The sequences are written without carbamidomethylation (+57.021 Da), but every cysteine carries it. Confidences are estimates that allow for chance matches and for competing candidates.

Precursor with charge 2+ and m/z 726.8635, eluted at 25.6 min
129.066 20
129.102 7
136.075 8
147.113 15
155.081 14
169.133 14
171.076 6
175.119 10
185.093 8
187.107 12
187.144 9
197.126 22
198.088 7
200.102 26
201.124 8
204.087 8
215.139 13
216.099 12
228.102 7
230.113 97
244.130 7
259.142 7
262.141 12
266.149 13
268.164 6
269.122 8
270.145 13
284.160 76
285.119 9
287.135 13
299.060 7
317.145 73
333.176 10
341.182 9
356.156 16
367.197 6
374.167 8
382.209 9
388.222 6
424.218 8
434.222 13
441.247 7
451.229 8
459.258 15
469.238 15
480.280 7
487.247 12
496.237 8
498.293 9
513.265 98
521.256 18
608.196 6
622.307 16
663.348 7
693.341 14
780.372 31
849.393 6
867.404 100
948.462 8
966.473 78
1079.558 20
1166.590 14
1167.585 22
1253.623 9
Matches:
1. AGASSLVSSATSTADK, confident, 99%
Mods: none | Chemical formula: C58H101N17O26 | Mass error: +1.4 ppm | Explained intensity: 47% | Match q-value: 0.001 | Source protein: Non-specific lipid-transfer protein (OLEA9_A070314, A0A8S0R763) | Residues: 57-72 | Neutral mass: 1451.712 Da | Specificity: one end was not made by the enzyme
Fragment annotation:
129.066 20 b2
129.102 7 y1-18
136.075 8 ?
147.113 15 y1
155.081 14 ?
169.133 14 ?
171.076 6 ?
175.119 10 ?
185.093 8 ?
187.107 12 internal-VS
187.144 9 ?
197.126 22 ?
198.088 7 internal-GAS-18
200.102 26 b3
201.124 8 internal-SL
204.087 8 ?
215.139 13 ?
216.099 12 internal-GAS
228.102 7 ?
230.113 97 ?
244.130 7 y2-18
259.142 7 a4
262.141 12 y2
266.149 13 ?
268.164 6 ?
269.122 8 b4-18
270.145 13 ?
284.160 76 ?
285.119 9 ?
287.135 13 b4
299.060 7 ?
317.145 73 ?
333.176 10 y3
341.182 9 ?
356.156 16 b5-18
367.197 6 ?
374.167 8 b5
382.209 9 ?
388.222 6 ?
424.218 8 ?
434.222 13 y4
441.247 7 ?
451.229 8 ?
459.258 15 a6
469.238 15 b6-18
480.280 7 ?
487.247 12 b6
496.237 8 ?
498.293 9 ?
513.265 98 ?
521.256 18 y5
608.196 6 ?
622.307 16 y6
663.348 7 ?
693.341 14 y7
780.372 31 y8
849.393 6 y9-18
867.404 100 y9
948.462 8 y10-18
966.473 78 y10
1079.558 20 y11
1166.590 14 y12
1167.585 22 ?
1253.623 9 y13

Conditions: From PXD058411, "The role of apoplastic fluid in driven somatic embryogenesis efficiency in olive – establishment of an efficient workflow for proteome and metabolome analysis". Biological source: Olea europaea subsp. europaea. Recorded for this sample: strain: cultivar Galega vulgar, embryogenic line; material: conditioned culture medium (secretome). Proteolysis: trypsin. The instrument used was Orbitrap Exploris 240.